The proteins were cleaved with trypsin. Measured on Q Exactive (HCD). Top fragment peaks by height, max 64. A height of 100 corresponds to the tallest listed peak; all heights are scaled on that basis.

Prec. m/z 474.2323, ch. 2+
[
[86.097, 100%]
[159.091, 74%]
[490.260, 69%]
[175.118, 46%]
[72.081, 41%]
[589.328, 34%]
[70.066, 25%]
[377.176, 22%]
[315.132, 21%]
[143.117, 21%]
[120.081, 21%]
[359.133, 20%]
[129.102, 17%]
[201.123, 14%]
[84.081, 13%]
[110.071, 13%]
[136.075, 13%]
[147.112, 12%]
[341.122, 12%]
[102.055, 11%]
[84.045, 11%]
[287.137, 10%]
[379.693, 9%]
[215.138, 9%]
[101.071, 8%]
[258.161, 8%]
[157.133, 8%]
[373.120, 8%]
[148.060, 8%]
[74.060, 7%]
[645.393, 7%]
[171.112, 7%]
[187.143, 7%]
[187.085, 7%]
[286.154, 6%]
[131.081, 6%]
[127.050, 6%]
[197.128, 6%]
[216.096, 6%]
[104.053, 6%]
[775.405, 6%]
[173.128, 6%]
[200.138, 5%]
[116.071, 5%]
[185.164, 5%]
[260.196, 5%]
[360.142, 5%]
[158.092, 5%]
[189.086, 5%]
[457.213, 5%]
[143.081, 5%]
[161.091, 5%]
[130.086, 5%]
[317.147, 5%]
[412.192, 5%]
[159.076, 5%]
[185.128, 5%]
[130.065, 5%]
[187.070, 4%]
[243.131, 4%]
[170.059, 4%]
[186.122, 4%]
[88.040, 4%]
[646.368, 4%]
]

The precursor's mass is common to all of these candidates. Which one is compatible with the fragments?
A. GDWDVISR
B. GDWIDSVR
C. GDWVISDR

Pick C, GDWVISDR. b and y ion matches: 4 for A, 4 for B and 6 for C.

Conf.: 0.99
Matched peaks: L/I immonium = 86.10, W immonium = 159.09, y4 = 490.26, y1 = 175.12, V immonium = 72.08, y5 = 589.33, y3 = 377.18, b3 = 359.13, int. IS = 201.12, b3-18 = 341.12, y6-17^2+ = 379.69, int. WV-28 = 258.16, int. WV = 286.15, y6 = 775.41, int. IS-28 = 173.13, y1-17 = 158.09, D immonium = 88.04